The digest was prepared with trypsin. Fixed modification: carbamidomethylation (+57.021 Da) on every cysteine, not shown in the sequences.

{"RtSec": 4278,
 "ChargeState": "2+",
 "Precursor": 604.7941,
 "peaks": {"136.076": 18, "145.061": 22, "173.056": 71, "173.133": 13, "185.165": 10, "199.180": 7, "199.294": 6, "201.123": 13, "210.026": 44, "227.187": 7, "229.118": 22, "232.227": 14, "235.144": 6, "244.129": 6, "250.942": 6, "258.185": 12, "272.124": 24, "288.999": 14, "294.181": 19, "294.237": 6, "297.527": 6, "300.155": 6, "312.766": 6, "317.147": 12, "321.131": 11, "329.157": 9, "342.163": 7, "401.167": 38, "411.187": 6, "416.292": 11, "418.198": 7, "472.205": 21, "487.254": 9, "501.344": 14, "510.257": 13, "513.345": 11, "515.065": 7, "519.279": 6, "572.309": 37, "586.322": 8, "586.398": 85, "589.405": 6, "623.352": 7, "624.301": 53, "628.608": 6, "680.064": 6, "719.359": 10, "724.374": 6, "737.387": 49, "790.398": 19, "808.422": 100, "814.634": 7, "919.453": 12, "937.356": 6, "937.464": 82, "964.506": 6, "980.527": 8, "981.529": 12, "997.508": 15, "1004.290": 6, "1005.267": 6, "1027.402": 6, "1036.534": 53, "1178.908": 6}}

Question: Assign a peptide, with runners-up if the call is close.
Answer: (+43.01)-EVEAINSEFK
Chance of being right: 90%

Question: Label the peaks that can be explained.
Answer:
ion	m/z
y2	294.181
y4	510.257
y5	624.301
y6	737.387
y7	808.422
y8	937.464
y9	1036.534
b1	173.056
b2	272.124
b3	401.167
b4	472.205
y8-H2O	919.453
a1	145.061
a2	244.129
internal VE-CO	201.123
internal VE	229.118
internal VEA	300.155

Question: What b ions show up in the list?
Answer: b1, b2, b3 and b4.

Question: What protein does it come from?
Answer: Inorganic pyrophosphatase (ppa, A0A916KLT4), residues 12 to 21.

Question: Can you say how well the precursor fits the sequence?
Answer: m/z calculated: 604.7933. Resulting error: +1.3 ppm.

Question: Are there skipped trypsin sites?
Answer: There are none.